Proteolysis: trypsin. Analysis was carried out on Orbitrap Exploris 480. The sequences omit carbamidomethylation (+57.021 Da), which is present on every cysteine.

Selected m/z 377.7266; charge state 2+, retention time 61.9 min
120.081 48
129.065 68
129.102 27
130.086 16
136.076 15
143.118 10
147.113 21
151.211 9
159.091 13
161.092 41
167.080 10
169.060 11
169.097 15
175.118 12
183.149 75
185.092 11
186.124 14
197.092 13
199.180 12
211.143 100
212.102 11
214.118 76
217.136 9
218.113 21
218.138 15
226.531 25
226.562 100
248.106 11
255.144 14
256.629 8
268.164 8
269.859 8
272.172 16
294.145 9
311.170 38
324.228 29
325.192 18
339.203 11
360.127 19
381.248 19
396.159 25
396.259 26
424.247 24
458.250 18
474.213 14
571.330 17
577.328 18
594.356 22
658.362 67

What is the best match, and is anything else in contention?
VNPLIGAA - 95%

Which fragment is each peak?
y2 = 161.092; a2 = 186.124; b2-NH3 = 197.092; b2 = 214.118; y3 = 218.113; b3-NH3 = 294.145; b3 = 311.170; int PLI = 324.228; int PLIG = 381.248; a4 = 396.259; b4 = 424.247; b6-NH3 = 577.328; b6 = 594.356

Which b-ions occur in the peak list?
b2, b3, b4 and b6.

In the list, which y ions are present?
y2 and y3.